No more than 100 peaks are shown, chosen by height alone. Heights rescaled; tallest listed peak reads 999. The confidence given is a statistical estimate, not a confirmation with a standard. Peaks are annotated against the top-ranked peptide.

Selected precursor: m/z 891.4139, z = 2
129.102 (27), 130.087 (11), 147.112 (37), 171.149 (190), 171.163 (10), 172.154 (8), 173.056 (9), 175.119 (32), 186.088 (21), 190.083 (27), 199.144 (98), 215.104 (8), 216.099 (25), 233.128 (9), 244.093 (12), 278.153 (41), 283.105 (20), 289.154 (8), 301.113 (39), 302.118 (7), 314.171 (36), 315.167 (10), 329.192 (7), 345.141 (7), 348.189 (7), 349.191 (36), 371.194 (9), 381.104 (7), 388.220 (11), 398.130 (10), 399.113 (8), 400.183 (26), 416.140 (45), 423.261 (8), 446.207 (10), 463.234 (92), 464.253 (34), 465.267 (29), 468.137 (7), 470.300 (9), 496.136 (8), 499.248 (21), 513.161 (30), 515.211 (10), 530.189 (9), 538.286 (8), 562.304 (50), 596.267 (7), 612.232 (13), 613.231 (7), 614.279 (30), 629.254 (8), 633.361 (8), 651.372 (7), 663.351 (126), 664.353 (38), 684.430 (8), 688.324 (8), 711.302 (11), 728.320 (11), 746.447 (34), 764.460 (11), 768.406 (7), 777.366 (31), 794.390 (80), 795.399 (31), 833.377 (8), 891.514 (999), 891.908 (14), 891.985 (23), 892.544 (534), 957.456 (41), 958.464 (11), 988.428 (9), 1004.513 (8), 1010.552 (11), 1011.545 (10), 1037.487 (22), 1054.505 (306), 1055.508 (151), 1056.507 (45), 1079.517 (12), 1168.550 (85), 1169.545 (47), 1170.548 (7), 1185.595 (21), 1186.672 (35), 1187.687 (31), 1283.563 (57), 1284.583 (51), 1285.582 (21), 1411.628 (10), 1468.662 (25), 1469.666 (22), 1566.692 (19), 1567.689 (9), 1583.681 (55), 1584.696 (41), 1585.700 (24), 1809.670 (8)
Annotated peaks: 147.11 [y1+ +K], 278.15 [y2+ +M], 349.19 [y3+ +A], 463.23 [y4+ +N], 562.30 [y5+ +V], 663.35 [y6+ +T], 794.39 [y7+ +M], 957.46 [y8+ +Y], 1054.51 [y9+ +P], 1168.55 [y10+ +N], 1283.56 [y11+ +D], 1411.63 [y12+ +Q], 1468.66 [y13+ +G], 1583.68 [y14+ +D], 199.14 [b2+ +VV], 314.17 [b3+ +D], 371.19 [b4+ +G], 499.25 [b5+ +Q], 614.28 [b6+ +D], 728.32 [b7+ +N], 988.43 [b9+ +PY], 129.10 [y1-H2O+], 130.09 [y1-NH3+], 446.21 [y4-NH3+], 777.37 [y7-NH3+], 1037.49 [y9-NH3+], 596.27 [b6-H2O+], 711.30 [b7-NH3+], 171.15 [a2+], 173.06 [internal-DG], 186.09 [internal-GQ], 215.10 [internal-VD], 216.10 [internal-QD-CO], 244.09 [internal-QD], 301.11 [internal-DGQ], 315.17 [internal-TVN], 400.18 [internal-VDGQ], 416.14 [internal-DGQD], 172.15 [a2+ M+1], 302.12 [internal-DGQ M+1], 664.35 [y6+ M+1], 795.40 [y7+ M+1], 958.46 [y8+ M+1], 1055.51 [y9+ M+1], 1056.51 [y9+ M+2], 1169.55 [y10+ M+1], 1170.55 [y10+ M+2], 1469.67 [y13+ M+1], 1584.70 [y14+ M+1], 1585.70 [y14+ M+2]
ID: VVDGQDNPYMTVNAMK
How sure: 99%
Runners-up: nothing close
Modifications: none
Chemical formula: C75H120N20O26S2
Calculated monoisotopic mass: 1780.8124 Da
Bond coverage: 14 of 15
Protein match: TRAP dicarboxylate transporter, DctP subunit (Pden_1647, A1B2K0)
Protein's organism: Paracoccus denitrificans

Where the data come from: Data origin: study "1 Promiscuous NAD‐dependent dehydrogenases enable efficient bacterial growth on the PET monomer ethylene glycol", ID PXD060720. The sample under study is from Paracoccus denitrificans SD1. Cell pellets lysed in detergent with heat and sonication, reduced (TCEP), alkylated (iodoacetamide), SP3 cleanup and tryptic digest, C18 desalting; nanoLC C18 reversed-phase, Orbitrap, data-independent acquisition. Recorded for this sample: material: cells. Protease used: trypsin. Fragment spectra were generated by HCD and measured on Orbitrap Exploris 480.